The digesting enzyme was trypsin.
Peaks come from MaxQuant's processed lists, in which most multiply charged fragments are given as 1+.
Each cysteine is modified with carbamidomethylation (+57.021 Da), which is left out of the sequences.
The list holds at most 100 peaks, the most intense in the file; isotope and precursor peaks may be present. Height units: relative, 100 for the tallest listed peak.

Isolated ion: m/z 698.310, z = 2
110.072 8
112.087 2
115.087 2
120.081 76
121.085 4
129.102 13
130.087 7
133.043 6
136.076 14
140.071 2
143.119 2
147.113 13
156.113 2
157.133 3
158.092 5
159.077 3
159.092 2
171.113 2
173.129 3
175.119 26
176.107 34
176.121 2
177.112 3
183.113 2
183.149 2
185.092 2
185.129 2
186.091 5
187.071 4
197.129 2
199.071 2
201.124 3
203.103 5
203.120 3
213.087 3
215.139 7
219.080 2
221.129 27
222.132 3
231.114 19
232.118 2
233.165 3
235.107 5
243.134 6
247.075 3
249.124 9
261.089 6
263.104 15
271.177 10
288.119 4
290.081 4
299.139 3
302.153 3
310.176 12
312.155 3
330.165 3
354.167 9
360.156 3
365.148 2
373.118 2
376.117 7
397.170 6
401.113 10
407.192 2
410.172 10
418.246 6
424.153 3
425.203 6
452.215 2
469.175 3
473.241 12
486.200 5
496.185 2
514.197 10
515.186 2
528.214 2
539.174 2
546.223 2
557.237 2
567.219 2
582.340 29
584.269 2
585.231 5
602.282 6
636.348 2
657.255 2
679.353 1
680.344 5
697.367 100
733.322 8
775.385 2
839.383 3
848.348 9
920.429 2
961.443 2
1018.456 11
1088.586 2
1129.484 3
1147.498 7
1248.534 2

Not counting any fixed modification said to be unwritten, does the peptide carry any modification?
None.

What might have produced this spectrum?
FTEGLDMEYYK (0.99)

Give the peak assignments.
y1 at 147.113; y2 at 310.176; y3 at 473.241; y4 at 602.282; y5 at 733.322; y6 at 848.348; y7 at 961.443; y8 at 1018.456; y9 at 1147.498; b2 at 249.124; y1-H2O at 129.102; y1-NH3 at 130.087; y4-H2O at 584.269; y9-H2O at 1129.484; b2-H2O at 231.114; b3-H2O at 360.156; a2 at 221.129; internal TEG at 288.119; internal DME at 376.117; internal MEY at 424.153; immonium F at 120.081; immonium Y at 136.076; immonium F isotope at 121.085; a2 isotope at 222.132; b2-H2O isotope at 232.118